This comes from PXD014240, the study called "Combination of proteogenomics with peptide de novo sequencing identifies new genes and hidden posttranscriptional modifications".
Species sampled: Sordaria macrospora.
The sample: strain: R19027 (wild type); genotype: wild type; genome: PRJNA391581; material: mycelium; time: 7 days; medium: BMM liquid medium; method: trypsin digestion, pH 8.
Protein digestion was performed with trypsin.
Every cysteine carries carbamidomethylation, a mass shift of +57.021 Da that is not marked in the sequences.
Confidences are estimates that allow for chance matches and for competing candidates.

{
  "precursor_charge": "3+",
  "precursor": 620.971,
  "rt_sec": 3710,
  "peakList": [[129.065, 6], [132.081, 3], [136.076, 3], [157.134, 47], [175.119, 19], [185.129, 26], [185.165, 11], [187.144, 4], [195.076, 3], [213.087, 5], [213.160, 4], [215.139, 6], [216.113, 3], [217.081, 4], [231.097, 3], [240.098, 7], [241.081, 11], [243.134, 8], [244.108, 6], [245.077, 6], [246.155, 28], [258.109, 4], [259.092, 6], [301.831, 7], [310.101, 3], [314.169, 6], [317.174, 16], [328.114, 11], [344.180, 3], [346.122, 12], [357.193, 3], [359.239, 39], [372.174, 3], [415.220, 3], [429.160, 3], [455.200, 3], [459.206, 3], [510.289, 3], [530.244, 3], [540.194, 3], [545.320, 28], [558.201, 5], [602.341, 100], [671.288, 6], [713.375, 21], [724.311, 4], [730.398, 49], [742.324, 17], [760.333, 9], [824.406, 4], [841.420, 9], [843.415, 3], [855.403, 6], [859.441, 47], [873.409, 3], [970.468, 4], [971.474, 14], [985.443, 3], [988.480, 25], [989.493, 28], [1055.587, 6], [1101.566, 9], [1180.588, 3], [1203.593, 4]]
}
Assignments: a2 = 157.134, y1 = 175.119, b2 = 185.129, int. TL-CO = 187.144, int. ET-H2O = 213.087, int. TL = 215.139, int. GW-CO = 216.113, int. TD = 217.081, int. ET = 231.097, int. EQ-H2O = 240.098, int. EE-H2O = 241.081, int. LE = 243.134, int. GW = 244.108, int. DE = 245.077, y2 = 246.155, int. EQ = 258.109, int. EE = 259.092, b3 = 314.169, int. ETD-H2O = 328.114, int. LET = 344.180, int. ETD = 346.122, y6-NH3^2 = 357.193, y3 = 359.239, int. LEE = 372.174, b4 = 415.220, int. LETD = 459.206, b5 = 530.244, y4 = 545.320, y5 = 602.341, y6-NH3 = 713.375, y6 = 730.398, b7-H2O = 742.324, b7 = 760.333, y7-H2O = 841.420, b8-H2O = 855.403, y7 = 859.441, b8 = 873.409, y8-H2O = 970.468, y8 = 988.480, y9 = 1101.566
Ranked matches:
1) ALETDETLEEQGWLAR 99%
PTMs: none
Cleavages seen: 13 of 15
Species: Sordaria macrospora
Order taken from the database: A1-L2, E6-T7